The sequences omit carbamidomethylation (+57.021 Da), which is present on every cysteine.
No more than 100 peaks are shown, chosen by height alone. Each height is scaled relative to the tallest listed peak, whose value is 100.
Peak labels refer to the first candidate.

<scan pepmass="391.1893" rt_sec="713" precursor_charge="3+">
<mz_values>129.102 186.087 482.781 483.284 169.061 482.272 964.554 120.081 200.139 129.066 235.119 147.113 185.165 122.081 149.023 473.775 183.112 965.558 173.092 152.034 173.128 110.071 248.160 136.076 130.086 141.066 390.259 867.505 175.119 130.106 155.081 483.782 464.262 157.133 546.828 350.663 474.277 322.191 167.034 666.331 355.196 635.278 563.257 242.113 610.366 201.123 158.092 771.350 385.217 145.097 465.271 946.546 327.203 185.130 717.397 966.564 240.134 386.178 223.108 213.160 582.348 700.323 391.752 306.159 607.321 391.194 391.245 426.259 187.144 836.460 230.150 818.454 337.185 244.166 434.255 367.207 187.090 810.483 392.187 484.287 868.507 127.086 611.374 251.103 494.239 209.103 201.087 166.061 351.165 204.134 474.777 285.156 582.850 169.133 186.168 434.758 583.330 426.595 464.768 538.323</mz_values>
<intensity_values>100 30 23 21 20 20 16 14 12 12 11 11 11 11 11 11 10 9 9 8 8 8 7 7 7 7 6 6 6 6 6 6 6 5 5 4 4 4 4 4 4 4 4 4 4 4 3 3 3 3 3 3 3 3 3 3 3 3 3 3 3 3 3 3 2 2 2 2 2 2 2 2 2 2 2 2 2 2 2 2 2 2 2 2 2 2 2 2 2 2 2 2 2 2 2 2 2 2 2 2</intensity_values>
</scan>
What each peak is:
imm(H)	110.071
y1-NH3	158.092
a2	173.092
y1	175.119
b2	201.087
y3-H2O++	209.103
y2	306.159
y5++	350.663
y5++ 13C	351.165
y6++	386.178
y4	563.257
y5	700.323
y6	771.350
Ranking:
#1 AESLAHQEMR: very likely, 90%
Monoisotopic mass: 1170.5452 Da
Error: +0.8 ppm
Share of listed intensity explained: 8%
Precursor neutral mass: 1170.546 Da
Peptide ends: one end was not made by the enzyme
Order taken from the database: A1-E2, S3-L4, Q7-E8

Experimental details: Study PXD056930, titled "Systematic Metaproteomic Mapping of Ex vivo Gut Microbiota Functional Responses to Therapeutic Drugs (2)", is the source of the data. The sample: organism: human gut metagenome; material: feces (ex vivo cultured gut microbiota). The enzyme used for digestion was trypsin. Acquisition details: instrument Orbitrap Exploris 480, fragmentation HCD.